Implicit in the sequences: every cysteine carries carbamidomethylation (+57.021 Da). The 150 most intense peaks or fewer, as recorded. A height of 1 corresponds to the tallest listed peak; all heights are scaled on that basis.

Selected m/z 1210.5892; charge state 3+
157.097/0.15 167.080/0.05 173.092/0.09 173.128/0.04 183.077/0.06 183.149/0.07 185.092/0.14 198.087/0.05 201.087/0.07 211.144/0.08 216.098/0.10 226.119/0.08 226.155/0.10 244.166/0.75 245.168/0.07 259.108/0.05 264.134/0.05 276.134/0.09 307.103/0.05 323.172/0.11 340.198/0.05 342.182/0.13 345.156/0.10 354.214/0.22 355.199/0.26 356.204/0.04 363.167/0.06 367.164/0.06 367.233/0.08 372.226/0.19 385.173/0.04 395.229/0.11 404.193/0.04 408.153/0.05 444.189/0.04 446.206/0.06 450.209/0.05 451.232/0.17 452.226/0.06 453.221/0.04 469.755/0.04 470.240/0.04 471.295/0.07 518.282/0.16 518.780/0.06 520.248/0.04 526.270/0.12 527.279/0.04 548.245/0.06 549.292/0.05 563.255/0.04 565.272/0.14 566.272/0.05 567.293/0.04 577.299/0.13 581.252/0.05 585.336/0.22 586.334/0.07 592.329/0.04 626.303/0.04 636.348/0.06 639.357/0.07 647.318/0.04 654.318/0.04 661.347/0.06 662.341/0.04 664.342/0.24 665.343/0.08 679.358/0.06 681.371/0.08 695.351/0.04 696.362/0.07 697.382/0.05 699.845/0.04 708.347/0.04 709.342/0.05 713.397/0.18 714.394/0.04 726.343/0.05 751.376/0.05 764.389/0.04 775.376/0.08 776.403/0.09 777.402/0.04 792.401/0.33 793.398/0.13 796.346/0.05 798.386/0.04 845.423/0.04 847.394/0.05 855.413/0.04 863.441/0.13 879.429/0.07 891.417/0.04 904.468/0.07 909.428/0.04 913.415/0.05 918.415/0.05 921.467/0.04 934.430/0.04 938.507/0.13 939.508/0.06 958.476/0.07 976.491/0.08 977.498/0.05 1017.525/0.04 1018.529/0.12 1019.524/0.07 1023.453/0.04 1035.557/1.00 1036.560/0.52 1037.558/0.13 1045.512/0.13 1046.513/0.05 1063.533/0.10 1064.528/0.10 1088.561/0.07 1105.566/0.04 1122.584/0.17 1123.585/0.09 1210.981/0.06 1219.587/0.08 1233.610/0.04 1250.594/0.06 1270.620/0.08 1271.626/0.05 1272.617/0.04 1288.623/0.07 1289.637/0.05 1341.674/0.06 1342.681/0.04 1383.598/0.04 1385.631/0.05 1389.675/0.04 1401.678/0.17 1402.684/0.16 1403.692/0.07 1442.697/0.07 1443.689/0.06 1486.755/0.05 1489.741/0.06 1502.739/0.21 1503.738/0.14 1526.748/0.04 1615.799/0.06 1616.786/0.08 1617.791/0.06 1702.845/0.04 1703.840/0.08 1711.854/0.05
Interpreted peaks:
157.10: internal PS-28
167.08: internal PS-18
173.09: a2
183.08: b2-18
183.15: internal PL-28
185.09: internal PS
198.09: internal SQ-18
201.09: b2
211.14: internal PL
216.10: internal SQ
226.12: internal PQ
226.16: y2-18
244.17: y2
245.17: y2 isotope
276.13: internal QF
323.17: internal PPQ
342.18: internal PLM
345.16: internal SQF-18
354.21: y3-18
355.20: y3-17
356.20: y3-17 isotope
363.17: internal SQF
367.16: b4-18
372.23: y3
385.17: b4
395.23: internal PSPL
404.19: internal QFQ
450.21: internal HSPQ
451.23: internal PPQQ
469.76: y8^2+
470.24: internal QQNV
471.30: y4
518.28: y9^2+
518.78: y9^2+ isotope
526.27: internal PSPLM
565.27: internal PPQQN
566.27: internal PPQQN isotope
567.29: internal PQQNV
577.30: b6-18
585.34: y5
592.33: internal PLMIH
639.36: internal PSPLMI
664.34: internal PPQQNV
665.34: internal PPQQNV isotope
679.36: internal PLMIHS
695.35: internal PQQNVQ
696.36: y6-17
708.35: b7-18
709.34: b13-18^2+
713.40: y6
714.39: y6 isotope
726.34: b7
921.47: y8-17
938.51: y8
939.51: y8 isotope
958.48: b9-18
976.49: b9
977.50: b9 isotope
1018.53: y9-17
1019.52: y9-17 isotope
1035.56: y9
1036.56: y9 isotope
1037.56: y9 2nd isotope
1045.51: b10-18
1046.51: b10-18 isotope
1063.53: b10
1064.53: b10 isotope
1105.57: y10-17
1122.58: y10
1123.59: y10 isotope
1233.61: y11-17
1270.62: b12-18
1271.63: b12-18 isotope
1288.62: b12
1289.64: b12 isotope
1486.76: y13-18
Candidates, best first:
#1 EAPSPLMIHSPQM(ox)SQFQSLTH(ox)QSPPQQNVQPK	likely
#2 EAPSPLMIHSP(ox)QM(ox)SQFQSLTHQSPPQQNVQPK	long shot
Localization is not certain.
Taxon: Homo sapiens; Precursor neutral mass: 3628.746 Da

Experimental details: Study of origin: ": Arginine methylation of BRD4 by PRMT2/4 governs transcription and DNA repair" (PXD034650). Organism(s): Homo sapiens. Sample conditions: strain: HEK293T; material: Myc-BRD4 immunoprecipitate gel band; genotype: overexpression of Myc-BRD4. Digestion protease: trypsin. Run on Orbitrap Fusion Lumos, fragmented with HCD.